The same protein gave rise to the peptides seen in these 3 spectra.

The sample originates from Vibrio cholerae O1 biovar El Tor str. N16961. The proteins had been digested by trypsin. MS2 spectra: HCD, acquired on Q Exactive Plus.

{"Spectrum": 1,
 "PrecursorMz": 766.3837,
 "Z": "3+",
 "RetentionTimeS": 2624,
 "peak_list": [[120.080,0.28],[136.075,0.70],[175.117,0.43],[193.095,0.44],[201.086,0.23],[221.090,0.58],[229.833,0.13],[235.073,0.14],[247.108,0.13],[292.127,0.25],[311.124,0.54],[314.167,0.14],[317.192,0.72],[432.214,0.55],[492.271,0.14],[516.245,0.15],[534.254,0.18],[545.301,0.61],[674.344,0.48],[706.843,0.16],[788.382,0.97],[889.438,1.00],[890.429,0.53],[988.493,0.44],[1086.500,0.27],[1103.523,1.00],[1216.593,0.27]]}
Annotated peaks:
136.075,immonium Y
175.117,y_1
193.095,a_2
201.086,AE internal
221.090,b_2
235.073,SM[Oxidation] internal
247.108,M[Oxidation]V internal
292.127,b_3
314.167,AEL internal
317.192,y_3
432.214,y_4
516.245,b_5-H2O
534.254,b_5
545.301,y_5
674.344,y_6
788.382,y_7
889.438,y_8
988.493,y_9
1086.500,y_10-NH3
1103.523,y_10
1216.593,y_11
Best match: GYAELLTSM[Oxidation]VIDVTNELDAAR
P(correct): 99%

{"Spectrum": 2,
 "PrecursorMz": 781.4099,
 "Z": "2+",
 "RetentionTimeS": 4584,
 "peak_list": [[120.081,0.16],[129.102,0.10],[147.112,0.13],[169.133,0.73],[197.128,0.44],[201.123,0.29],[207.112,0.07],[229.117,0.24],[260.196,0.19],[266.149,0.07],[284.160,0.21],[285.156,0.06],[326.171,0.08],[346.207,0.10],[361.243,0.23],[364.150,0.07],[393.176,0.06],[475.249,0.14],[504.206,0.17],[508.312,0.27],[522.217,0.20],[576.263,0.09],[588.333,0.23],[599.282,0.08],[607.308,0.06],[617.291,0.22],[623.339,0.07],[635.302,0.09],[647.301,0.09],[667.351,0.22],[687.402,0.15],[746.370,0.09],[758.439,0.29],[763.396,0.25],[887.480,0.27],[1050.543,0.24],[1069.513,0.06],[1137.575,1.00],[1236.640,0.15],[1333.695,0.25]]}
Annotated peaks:
129.102,y_1-H2O
147.112,y_1
169.133,PV-CO internal
197.128,PV internal
201.123,a_2
229.117,b_2
266.149,PVS-H2O internal
284.160,PVS internal
326.171,b_3
346.207,y_3
364.150,YEA internal
475.249,y_4
576.263,PVSYE internal
588.333,y_5
647.301,PVSYEA internal
667.351,y_12++
687.402,y_6
758.439,y_7
887.480,y_8
1050.543,y_9
1137.575,y_10
1236.640,y_11
1333.695,y_12
Best match: VEPVSYEAVLEQAK
P(correct): 99%

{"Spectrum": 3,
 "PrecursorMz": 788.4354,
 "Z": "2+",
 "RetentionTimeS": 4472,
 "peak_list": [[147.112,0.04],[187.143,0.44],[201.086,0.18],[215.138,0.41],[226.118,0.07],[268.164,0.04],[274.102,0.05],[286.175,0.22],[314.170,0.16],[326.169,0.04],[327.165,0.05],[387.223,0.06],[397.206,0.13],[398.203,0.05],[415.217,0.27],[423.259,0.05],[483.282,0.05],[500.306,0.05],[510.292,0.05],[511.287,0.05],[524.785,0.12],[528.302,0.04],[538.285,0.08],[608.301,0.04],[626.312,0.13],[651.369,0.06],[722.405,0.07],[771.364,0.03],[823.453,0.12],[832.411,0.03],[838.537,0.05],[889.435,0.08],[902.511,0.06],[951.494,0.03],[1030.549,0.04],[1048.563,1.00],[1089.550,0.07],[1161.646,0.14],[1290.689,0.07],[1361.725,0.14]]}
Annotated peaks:
147.112,y_1
187.143,a_2
201.086,AE internal
215.138,b_2
226.118,PQ internal
268.164,b_3-H2O
286.175,b_3
314.170,LAE internal
327.165,PQT internal
387.223,a_4
397.206,b_4-H2O
398.203,PQTA internal
415.217,b_4
423.259,y_3
500.306,a_5
510.292,b_5-H2O
511.287,PQTAL internal
524.785,y_9++
528.302,b_5
538.285,y_4
626.312,PQTALD internal
651.369,y_5
722.405,y_6
823.453,y_7
1030.549,y_9-H2O
1048.563,y_9
1161.646,y_10
1290.689,y_11
1361.725,y_12
Best match: TLAELPQTALDYIK
P(correct): 99%

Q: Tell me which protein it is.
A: Adenylosuccinate synthetase (purA, Q9KNX8).

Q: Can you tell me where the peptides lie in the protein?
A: VEPVSYEAVLEQAK (179-192), GYAELLTSMVIDVTNELDAAR (193-213), TLAELPQTALDYIK (388-401).

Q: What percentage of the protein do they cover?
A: That is 49 of 432 residues, so 11%.